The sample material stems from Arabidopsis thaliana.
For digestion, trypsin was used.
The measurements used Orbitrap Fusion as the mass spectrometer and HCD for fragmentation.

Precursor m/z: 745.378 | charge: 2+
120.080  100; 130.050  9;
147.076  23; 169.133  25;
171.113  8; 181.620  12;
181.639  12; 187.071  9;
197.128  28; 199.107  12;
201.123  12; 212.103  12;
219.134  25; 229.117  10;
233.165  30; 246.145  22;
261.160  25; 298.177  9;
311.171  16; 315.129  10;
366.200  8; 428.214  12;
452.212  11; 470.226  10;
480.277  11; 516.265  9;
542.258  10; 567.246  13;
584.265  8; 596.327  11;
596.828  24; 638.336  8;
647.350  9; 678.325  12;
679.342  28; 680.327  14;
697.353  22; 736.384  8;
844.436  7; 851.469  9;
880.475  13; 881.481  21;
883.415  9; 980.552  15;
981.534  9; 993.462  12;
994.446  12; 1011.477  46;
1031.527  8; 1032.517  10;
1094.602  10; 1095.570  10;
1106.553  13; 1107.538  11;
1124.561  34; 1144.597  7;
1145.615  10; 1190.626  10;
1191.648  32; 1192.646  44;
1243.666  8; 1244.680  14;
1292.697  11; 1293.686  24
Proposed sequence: EGSPVNLGEQIFLS
Chance of being right: 99%
Other candidates: none in contention
Modifications: none; Molecular formula: C66H104N16O23; Theoretical neutral mass: 1488.7460 Da; Explained intensity: 42%; Cleavages seen: 9 of 13; Termini: one end was not made by the enzyme
Matched peaks: {"120.080": "imm. F", "187.071": "b(2)+", "201.123": "y(2)-H2O+", "219.134": "y(2)+", "311.171": "int. PVN", "315.129": "int. GEQ", "366.200": "y(3)+", "428.214": "int. LGEQ", "452.212": "b(5)-H2O+", "470.226": "b(5)+", "567.246": "b(6)-NH3+", "584.265": "b(6)+", "679.342": "b(7)-H2O+", "680.327": "b(7)-NH3+", "697.353": "b(7)+", "736.384": "y(6)+", "883.415": "b(9)+", "993.462": "b(10)-H2O+", "994.446": "b(10)-NH3+", "1011.477": "b(10)+", "1106.553": "b(11)-H2O+", "1107.538": "b(11)-NH3+", "1124.561": "b(11)+"}